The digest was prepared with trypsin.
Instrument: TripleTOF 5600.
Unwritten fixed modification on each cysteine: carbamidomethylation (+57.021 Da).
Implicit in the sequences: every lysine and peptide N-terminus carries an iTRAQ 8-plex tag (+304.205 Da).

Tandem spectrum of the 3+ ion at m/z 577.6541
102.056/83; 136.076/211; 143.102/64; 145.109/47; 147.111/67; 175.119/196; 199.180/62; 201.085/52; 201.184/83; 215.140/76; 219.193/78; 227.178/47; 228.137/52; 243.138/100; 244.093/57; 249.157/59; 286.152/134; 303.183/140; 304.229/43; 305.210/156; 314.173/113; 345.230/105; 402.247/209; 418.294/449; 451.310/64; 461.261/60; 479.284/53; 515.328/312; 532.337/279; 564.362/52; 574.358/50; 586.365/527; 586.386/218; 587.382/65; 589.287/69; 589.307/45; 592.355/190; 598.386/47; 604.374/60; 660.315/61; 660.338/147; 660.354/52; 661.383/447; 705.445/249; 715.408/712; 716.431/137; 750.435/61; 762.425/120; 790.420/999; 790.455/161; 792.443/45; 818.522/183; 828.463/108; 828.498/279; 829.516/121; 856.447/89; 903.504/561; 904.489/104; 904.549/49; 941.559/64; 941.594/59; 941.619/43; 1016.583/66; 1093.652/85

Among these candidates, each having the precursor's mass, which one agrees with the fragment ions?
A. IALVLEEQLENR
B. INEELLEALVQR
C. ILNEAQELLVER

Answer B: INEELLEALVQR. b and y ions matched to peaks: 2 for A, 14 for B and 2 for C.

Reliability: 99%
Interpreted peaks: [(175.119, "y(1)"), (303.183, "y(2)"), (402.247, "y(3)"), (515.328, "y(4)"), (586.365, "y(5)"), (715.408, "y(6)"), (828.498, "y(7)"), (941.594, "y(8)"), (418.294, "b(1)"), (532.337, "b(2)"), (661.383, "b(3)"), (790.420, "b(4)"), (903.504, "b(5)"), (1016.583, "b(6)"), (286.152, "y(2)-NH3"), (762.425, "a(4)"), (201.085, "internal-EA"), (244.093, "internal-NE"), (305.210, "tag ion")]
Further peaks fit a co-eluting peptide: SSLLLYIDGTSPVAEDIGR/4 at m/z 578.30, with b(3) 592.355, b(4) 705.445, b(5) 818.522, y(8) 856.447